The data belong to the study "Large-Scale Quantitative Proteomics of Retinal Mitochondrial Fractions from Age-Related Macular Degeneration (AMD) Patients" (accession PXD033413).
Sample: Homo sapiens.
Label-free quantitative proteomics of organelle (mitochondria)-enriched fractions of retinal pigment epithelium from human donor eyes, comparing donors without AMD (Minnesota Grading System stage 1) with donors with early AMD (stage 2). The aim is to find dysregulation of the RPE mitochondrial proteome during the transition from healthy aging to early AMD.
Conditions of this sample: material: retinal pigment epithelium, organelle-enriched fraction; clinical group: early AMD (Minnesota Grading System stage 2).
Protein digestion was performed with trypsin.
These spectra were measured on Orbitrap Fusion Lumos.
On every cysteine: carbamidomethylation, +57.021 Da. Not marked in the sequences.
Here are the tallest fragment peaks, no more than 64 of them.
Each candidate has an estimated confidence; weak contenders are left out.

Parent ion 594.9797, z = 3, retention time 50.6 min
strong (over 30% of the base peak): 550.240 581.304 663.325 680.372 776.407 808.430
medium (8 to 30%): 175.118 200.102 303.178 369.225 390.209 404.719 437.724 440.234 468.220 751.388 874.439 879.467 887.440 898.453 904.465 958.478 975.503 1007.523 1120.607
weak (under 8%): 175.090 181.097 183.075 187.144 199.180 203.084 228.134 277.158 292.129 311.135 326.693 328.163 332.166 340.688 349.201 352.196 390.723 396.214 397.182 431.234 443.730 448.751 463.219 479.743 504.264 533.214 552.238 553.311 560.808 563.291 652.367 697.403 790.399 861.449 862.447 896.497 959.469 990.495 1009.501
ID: SATHALVQAQLICSGAR (0.99)
PTMs: only the fixed ones | Chemical formula: C74H127N25O24S | Cleavages seen: 12 of 16 | Protein's organism: Homo sapiens | Precursor neutral mass: 1781.917 Da
Assigned peaks: 550.240 y5, 663.325 y6, 776.407 y7, 680.372 b7, 581.304 b6, 808.430 b8, 1007.523 b10, 879.467 b9, 390.209 y4, 904.465 y8, 440.234 b9++, 468.220 b5, 975.503 y9, 404.719 b8++, 200.102 int QA, 175.118 y1, 958.478 y9-NH3, 887.440 y8-NH3, 1120.607 b11, 303.178 y3, 533.214 y5-NH3, 332.166 y6++, 504.264 b10++, 563.291 b6-H2O, 479.743 y9-NH3++, 443.730 y8-H2O++, 862.447 b9-NH3, 228.134 int VQ, 397.182 b4, 861.449 b9-H2O, 560.808 b11++, 553.311 a6, 328.163 int QAQ, 340.688 b7++, 431.234 b9-H2O++, 990.495 b10-NH3